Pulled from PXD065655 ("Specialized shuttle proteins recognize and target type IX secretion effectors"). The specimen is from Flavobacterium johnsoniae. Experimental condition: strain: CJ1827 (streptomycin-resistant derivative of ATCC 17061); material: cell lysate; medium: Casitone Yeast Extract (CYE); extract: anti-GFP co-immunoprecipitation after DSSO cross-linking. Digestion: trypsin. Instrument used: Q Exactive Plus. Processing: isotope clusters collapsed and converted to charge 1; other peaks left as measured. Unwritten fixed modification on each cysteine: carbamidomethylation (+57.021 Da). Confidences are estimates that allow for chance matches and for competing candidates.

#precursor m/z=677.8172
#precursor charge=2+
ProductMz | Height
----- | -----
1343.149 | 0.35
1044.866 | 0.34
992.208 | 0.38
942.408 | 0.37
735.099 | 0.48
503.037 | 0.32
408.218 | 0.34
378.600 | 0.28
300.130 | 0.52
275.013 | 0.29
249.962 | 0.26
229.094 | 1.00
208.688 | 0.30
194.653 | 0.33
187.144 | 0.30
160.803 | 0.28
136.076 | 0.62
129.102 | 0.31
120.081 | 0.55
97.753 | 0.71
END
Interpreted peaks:
408.218	y3+
942.408	y7+
229.094	b2+
300.130	b3+
129.102	y1-H2O+
120.081	imm(F)
Call: NNAIEFEEFNK
Certainty: probable
Modified residues: none
Chemical formula: C60H87N15O21
Calculated mass: 1353.6201 Da
Matched intensity: 37%
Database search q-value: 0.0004
Protein: Antitoxin component YwqK of the YwqJK toxin-antitoxin module (Fjoh_0761, A5FLX0)
Taxon: Flavobacterium johnsoniae
Observed mass: 1353.620 Da
Stretches of unproven order: E5-E8, F9-K11